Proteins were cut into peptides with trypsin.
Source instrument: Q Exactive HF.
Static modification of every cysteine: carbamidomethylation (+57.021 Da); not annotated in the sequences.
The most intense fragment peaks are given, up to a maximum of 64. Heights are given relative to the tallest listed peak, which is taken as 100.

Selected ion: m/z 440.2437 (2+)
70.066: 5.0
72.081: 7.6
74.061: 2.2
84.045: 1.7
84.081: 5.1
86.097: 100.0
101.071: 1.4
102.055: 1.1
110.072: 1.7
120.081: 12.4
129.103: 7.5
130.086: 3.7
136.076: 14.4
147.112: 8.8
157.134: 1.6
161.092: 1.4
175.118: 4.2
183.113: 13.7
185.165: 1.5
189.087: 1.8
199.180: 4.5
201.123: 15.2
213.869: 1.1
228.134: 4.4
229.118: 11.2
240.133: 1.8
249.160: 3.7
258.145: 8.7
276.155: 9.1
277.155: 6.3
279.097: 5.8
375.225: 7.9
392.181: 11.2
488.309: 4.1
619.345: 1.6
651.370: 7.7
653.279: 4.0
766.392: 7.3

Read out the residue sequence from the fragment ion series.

The precursor sits at m/z 440.2437 with charge 2+, so the neutral mass is 878.473 Da.

The y series is read from the C-terminus and starts from water plus a proton (19.018):
y1 147.112: +128.094 = K
y2 276.155: +129.043 = E
y3 375.225: +99.070 = V
y4 488.309: +113.084 = L/I
y5 651.370: +163.061 = Y
y6 766.392: +115.022 = D
The last y ion falls 113.09 short of MH+, which corresponds to L/I

Reading from the N-terminal end, the b series starts at a proton (1.007):
b2 229.118: +228.111 = a gap that may be D + L/I, or E + V, or M + P (this step gives no order)
b3 392.181: +163.063 = Y

The matching sequence is LDYLVEK, which has a calculated mass of 878.475 Da. These steps cannot tell L from I.

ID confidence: confident
Fragment assignments: y1 (147.112) | y2 (276.155) | y3 (375.225) | y4 (488.309) | y5 (651.370) | y6 (766.392) | b2 (229.118) | b3 (392.181) | y1-H2O (129.103) | y1-NH3 (130.086) | y2-H2O (258.145) | a2 (201.123) | int(YL-CO) (249.160) | int(YL) (277.155) | int(DY) (279.097) | Imm-V (72.081) | Imm-E-H2O (84.045) | Imm-K-NH3 (84.081) | Imm-L/I (86.097) | Imm-E (102.055) | Imm-Y (136.076)